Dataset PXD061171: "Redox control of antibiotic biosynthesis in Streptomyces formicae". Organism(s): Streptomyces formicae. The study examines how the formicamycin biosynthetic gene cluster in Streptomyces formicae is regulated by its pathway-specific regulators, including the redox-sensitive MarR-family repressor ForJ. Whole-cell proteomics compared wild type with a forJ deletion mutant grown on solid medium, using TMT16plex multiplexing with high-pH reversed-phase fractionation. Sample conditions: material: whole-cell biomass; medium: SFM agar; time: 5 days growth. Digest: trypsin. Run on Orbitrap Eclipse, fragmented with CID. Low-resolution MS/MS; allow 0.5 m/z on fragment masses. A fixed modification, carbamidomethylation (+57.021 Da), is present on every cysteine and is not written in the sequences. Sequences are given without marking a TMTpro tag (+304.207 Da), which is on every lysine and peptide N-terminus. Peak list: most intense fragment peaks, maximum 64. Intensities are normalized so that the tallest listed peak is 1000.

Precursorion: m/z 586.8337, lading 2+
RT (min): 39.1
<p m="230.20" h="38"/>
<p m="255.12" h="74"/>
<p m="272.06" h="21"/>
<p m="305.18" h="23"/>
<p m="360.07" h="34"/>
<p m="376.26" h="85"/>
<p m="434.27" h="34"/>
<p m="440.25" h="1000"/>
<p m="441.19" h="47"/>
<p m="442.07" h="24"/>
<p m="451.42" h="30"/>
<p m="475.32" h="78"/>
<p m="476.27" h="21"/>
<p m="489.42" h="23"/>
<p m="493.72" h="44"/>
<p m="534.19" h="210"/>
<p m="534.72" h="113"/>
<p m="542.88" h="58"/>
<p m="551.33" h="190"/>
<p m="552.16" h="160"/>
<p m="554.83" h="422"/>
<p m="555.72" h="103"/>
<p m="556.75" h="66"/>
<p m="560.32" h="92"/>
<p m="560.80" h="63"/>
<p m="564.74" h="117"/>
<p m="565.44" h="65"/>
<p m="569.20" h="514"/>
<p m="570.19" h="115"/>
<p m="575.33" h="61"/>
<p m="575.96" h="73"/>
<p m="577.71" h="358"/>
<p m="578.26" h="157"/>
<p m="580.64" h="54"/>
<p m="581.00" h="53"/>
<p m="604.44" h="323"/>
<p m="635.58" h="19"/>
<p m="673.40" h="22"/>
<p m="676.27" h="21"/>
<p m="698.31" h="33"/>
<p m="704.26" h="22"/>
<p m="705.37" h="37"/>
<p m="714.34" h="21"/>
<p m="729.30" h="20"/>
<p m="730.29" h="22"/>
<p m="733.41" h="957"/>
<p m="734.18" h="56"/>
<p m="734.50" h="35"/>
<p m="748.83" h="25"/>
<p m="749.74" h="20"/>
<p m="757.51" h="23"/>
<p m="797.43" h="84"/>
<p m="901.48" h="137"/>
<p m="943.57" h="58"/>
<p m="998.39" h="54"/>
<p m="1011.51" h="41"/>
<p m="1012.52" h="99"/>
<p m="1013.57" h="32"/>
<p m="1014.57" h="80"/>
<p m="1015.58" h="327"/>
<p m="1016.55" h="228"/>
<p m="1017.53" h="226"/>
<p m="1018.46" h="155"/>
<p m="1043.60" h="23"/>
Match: AVEEPAPR 99%
Mods: only the fixed ones | Elemental formula: C45[13C]7H86N12[15N]2O16 | Intensity explained: 52% | Cleavages seen: 5 of 7 | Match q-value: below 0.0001
Fragment matches: y4+ = 440.25; b4+ = 733.41; y5+ = 569.20; precursor-H2O++ = 577.71; b3+ = 604.44; y5-H2O+ = 551.33; b6+ = 901.48; y5+ M+1 = 570.19; b1+ = 376.26; y7+ = 797.43; b2+ = 475.32; y2-NH3+ = 255.12; y4+ M+1 = 441.19; a4+ = 705.37; y6+ = 698.31; b2+ M+1 = 476.27; y2+ = 272.06